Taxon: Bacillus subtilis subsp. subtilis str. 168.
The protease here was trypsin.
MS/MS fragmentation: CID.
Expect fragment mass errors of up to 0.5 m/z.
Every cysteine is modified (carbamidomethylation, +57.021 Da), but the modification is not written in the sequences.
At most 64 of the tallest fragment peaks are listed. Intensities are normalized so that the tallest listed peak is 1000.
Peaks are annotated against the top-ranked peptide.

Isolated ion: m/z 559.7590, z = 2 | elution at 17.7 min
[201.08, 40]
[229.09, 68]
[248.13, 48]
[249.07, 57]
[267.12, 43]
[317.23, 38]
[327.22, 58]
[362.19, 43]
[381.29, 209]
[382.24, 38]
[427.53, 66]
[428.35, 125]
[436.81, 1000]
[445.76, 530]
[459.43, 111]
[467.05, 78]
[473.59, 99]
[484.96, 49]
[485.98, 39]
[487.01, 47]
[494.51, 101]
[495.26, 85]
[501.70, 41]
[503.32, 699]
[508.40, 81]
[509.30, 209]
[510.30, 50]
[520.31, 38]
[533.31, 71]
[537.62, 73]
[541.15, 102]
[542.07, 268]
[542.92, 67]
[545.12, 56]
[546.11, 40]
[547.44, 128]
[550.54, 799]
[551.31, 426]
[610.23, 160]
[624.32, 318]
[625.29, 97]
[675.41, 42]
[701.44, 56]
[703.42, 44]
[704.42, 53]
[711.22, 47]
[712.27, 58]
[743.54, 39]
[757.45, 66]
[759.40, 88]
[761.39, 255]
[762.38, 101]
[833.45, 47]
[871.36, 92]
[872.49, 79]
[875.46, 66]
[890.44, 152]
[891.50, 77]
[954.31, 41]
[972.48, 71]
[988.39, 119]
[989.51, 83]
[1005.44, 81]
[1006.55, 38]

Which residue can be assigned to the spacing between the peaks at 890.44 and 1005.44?
Between the peaks lies a gap of 115.00, matching aspartate (D), for which the residue mass is 115.03.

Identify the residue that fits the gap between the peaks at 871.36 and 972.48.
It works out to 101.12, which fits threonine (T) (residue mass 101.05).

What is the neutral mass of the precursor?
1117.503 Da; that is (m/z − 1.00728) times 2.

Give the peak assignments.
201.08  a2+
229.09  b2+
248.13  y2+
362.19  y3+
381.29  y6++
445.76  y7++
495.26  b4+
503.32  y8++
509.30  y4+
510.30  y4+ isotope
550.54  parent-H2O++
610.23  b5+
624.32  y5+
625.29  y5+ isotope
757.45  b6+
761.39  y6+
762.38  y6+ isotope
871.36  b7+
890.44  y7+
891.50  y7+ isotope
972.48  b8+
988.39  y8-NH3+
989.51  y8-NH3+ isotope
1005.44  y8+
1006.55  y8+ isotope

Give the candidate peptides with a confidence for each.
IDEHDFNTK
Estimated probability: 99%
Not ruled out: none found

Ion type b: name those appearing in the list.
b2, b4, b5, b6, b7 and b8.

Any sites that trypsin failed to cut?
The peptide contains none.

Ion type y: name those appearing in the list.
y2, y3, y4, y5, y6, y7 and y8.